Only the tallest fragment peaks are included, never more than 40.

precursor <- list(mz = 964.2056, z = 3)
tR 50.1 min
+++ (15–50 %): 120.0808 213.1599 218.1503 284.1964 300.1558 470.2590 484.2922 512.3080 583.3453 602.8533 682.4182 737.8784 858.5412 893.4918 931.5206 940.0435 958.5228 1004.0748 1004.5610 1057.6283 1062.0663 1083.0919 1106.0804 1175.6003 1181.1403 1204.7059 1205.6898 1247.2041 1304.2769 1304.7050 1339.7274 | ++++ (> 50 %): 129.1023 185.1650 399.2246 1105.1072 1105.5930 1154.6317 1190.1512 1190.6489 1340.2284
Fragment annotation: 218.15 y2; 858.54 y8; 1057.63 y10; 1204.71 y11; 602.85 y11(2+); 1004.07 y18(2+); 1105.11 y20(2+); 1154.63 y21(2+); 1190.15 y22(2+); 1339.73 y25(2+); 893.49 y25(3+); 213.16 b2; 284.20 b3; 399.22 b4; 512.31 b5; 583.35 b6; 682.42 b7; 737.88 b14(2+); 129.10 y1-18; 1181.14 y22-18(2+); 185.17 a2; 958.52 prec-17(3+); 300.16 internal LAD; 120.08 imm F; 1190.65 y22(2+) M+1; 1340.23 y25(2+) M+1
Assignment: VLADLAVSDEKAFDVIFAQAKKAIEAK
Certainty: 90%
Elemental formula: C132H216N32O40
Monoisotopic mass: 2889.5852 Da
Mass error: +3.4 ppm
Bonds covered: 12 of 26
Source protein: Large ribosomal subunit protein bL20 (rplT, B2ULJ1)
Stretches of unproven order: V1-L2, S8-D9, E10-D14, V15-I16, A18-Q19, A20-E25, A26-K27

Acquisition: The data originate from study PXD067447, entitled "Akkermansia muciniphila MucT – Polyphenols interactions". The sample analysed here came from Akkermansia muciniphila ATCC BAA-835. The sample: strain: MucT (ATCC BAA-835); material: cells; medium: basal medium; treatment: vehicle control; time: 12 h. Digestion of the proteins employed trypsin. MS2 spectra: HCD, acquired on Orbitrap Exploris 480.